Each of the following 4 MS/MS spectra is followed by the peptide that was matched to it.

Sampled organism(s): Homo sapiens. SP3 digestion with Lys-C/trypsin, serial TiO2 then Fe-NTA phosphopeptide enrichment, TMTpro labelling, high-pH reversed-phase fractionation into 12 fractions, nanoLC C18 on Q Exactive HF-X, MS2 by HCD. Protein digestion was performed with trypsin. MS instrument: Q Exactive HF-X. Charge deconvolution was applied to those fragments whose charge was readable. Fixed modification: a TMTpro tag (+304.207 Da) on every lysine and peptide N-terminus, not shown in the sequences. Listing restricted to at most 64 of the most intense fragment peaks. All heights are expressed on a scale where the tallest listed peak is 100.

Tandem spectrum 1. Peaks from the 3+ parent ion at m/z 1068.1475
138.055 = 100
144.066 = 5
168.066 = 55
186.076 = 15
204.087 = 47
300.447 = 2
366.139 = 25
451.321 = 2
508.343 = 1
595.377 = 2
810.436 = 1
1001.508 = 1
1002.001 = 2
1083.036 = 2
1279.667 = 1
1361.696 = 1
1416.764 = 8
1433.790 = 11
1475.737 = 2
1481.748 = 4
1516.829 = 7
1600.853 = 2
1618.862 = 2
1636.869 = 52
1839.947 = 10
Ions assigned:
ion	m/z
y1 +K	451.321
y2 +G	508.343
y3 +S	595.377
ox HexNAc fragment	138.055
ox HexNAc fragment	144.066
ox HexNAc-2H2O	168.066
ox HexNAc-H2O	186.076
ox HexNAc	204.087
ox HexHexNAc	366.139
Y3(2+)	1001.508
Y0	1433.790
Y1	1636.869
Y2	1839.947
Y3(2+)+i	1002.001
Interpretation: ENGSFSGK carrying about 1769 Da of N-glycan of unsettled composition
Est. probability: 0.90
Runners-up: none

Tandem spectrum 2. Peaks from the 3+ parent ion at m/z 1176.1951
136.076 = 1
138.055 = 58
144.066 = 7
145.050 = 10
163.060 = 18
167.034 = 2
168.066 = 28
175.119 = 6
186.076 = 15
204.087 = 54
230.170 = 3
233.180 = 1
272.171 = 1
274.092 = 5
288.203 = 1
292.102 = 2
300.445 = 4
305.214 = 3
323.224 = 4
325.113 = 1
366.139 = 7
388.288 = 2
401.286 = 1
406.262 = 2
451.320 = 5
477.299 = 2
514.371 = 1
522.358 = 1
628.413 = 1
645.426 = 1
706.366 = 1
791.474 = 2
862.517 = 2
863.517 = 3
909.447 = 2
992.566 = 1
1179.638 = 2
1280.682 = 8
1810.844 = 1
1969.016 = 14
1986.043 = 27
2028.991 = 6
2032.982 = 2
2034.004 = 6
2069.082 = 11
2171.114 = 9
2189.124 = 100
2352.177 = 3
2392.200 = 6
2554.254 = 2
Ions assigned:
ion	m/z
y1 +R	175.119
y2 +L	288.203
y3 +L	401.286
y4 +L	514.371
y5 +N	628.413
y6 +Y	791.474
y7 +A	862.517
y10 +STE	1179.638
y11 +T	1280.682
b1 +T	406.262
b2 +A	477.299
b4 +ND	706.366
ox HexNAc fragment	138.055
ox HexNAc fragment	144.066
ox HexNAc-2H2O	168.066
ox HexNAc-H2O	186.076
ox HexNAc	204.087
ox HexHexNAc	366.139
Y0	1986.043
Y1	2189.124
Y2	2392.200
Y3	2554.254
imm Y	136.076
cleaved tag	305.214
Interpretation: TANDTSTEAYNLLLR, glycosylated (about 1541 Da of glycan, composition uncertain)
Est. probability: 0.90
Runners-up: none

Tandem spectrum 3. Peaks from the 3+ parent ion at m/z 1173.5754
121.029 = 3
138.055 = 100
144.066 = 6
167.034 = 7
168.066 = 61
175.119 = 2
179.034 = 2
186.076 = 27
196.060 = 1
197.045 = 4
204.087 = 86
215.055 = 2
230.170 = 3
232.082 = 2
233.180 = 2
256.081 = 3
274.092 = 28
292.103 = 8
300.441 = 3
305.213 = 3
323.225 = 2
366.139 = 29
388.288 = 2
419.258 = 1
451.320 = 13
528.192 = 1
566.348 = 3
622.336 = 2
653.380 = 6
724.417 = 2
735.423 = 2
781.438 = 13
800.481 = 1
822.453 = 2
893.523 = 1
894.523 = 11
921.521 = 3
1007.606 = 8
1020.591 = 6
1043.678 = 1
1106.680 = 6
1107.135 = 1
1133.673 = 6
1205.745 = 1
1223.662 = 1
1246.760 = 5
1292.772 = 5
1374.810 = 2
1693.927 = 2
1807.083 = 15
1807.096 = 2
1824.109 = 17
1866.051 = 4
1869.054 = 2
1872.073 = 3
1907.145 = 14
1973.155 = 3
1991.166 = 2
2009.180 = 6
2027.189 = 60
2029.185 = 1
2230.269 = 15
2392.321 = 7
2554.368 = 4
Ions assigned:
ion	m/z
y1 +K	451.320
y2 +D	566.348
y3 +S	653.380
y4 +A	724.417
y5 +G	781.438
y6 +L	894.523
y7 +I	1007.606
y8 +V	1106.680
y9 +V	1205.745
y10 +S	1292.772
b1 +N	419.258
b7	1043.678
b5-NH3	800.481
ox HexNAc fragment	138.055
ox HexNAc fragment	144.066
ox HexNAc-2H2O	168.066
ox HexNAc-H2O	186.076
ox HexNAc	204.087
ox NeuAc-H2O	274.092
ox NeuAc	292.103
ox HexHexNAc	366.139
ox Hex2HexNAc	528.192
Y0	1824.109
Y1	2027.189
Y2	2230.269
Y3	2392.321
Y4	2554.368
cleaved tag	305.213
Interpretation: NLSVVILGASDK carrying about 1695 Da of N-glycan of unsettled composition
Est. probability: 0.90
Runners-up: none

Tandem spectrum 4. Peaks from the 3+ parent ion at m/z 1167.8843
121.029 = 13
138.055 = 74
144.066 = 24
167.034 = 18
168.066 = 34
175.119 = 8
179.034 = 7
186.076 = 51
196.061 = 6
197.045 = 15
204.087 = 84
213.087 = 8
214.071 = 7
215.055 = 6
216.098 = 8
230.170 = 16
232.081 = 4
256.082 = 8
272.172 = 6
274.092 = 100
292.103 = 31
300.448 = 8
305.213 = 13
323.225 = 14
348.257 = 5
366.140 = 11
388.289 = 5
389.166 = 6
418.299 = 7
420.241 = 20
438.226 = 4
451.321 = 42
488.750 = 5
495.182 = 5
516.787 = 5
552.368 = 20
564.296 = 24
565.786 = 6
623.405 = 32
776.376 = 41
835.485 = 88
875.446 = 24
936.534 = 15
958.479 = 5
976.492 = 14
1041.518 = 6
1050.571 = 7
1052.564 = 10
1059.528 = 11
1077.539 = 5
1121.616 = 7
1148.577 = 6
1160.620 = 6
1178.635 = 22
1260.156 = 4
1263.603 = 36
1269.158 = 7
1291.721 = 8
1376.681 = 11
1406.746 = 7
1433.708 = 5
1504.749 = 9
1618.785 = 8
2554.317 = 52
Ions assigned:
ion	m/z
y1 +K	451.321
y2 +T	552.368
y3 +A	623.405
y5 +PD	835.485
y6 +T	936.534
y7 +N	1050.571
y8 +A	1121.616
y9 +G	1178.635
y10 +I	1291.721
y11 +D	1406.746
b1 +D	420.241
b3 +GS	564.296
b5 +PD	776.376
b6 +V	875.446
b7 +T	976.492
b8 +T	1077.539
b9 +A	1148.577
b10 +D	1263.603
b11 +I	1376.681
b12 +G	1433.708
b13 +A	1504.749
b14 +N	1618.785
y7-H2O(2+)	516.787
y9-H2O	1160.620
b7-H2O	958.479
b8-H2O	1059.528
ox HexNAc fragment	138.055
ox HexNAc fragment	144.066
ox HexNAc-2H2O	168.066
ox HexNAc-H2O	186.076
ox HexNAc	204.087
ox NeuAc-H2O	274.092
ox NeuAc	292.103
ox HexHexNAc	366.140
Y0	2554.317
internal-PD	213.087
internal-NT	216.098
internal-TTAD	389.166
cleaved tag	305.213
Interpretation: DGSPDVTTADIGANTPDATK and O-linked sugar of composition HexNAc1Hex1NeuAc2 (+947.323 Da), position not fixed by the fragments
Est. probability: 0.90
Runners-up: none